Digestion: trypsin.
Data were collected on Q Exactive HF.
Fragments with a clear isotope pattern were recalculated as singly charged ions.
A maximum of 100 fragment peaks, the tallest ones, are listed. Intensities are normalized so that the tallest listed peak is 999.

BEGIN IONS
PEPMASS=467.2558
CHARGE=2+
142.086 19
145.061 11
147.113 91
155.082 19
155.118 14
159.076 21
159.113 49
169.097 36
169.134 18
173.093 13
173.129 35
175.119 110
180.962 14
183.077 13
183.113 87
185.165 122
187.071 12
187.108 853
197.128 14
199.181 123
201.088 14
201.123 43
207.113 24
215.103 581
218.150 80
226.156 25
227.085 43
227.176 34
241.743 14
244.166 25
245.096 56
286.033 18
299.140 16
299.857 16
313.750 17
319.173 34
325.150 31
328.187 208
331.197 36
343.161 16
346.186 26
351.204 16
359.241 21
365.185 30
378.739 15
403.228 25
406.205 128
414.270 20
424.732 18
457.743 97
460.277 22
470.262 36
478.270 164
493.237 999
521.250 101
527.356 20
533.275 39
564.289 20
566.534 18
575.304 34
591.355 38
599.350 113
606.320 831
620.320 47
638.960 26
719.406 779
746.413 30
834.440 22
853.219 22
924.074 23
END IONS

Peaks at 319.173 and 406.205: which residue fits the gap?
The residue matching the gap of 87.032 is serine (S), residue mass 87.032.

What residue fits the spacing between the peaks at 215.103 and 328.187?
The observed gap, 113.084, agrees with the residue mass of leucine or isoleucine (L/I), 113.084.

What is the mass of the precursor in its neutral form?
932.497 Da, the result of (m/z minus 1.00728) times 2.

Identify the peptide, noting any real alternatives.
DVLLSSGSR
Conf.: high, 98%
Not ruled out: none

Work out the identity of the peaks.
m/z 175.119: y1+
m/z 319.173: y3+
m/z 406.205: y4+
m/z 493.237: y5+
m/z 606.320: y6+
m/z 719.406: y7+
m/z 215.103: b2+
m/z 328.187: b3+
m/z 351.204: y7-H2O++
m/z 187.108: a2+
m/z 145.061: int(SG)
m/z 173.129: int(LS-CO)
m/z 183.113: int(LS-H2O)
m/z 199.181: int(LL-CO)
m/z 201.123: int(LS)
m/z 227.176: int(LL)

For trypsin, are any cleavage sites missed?
No missed sites.

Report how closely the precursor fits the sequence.
The expected m/z is 467.2536, making the error +4.6 ppm.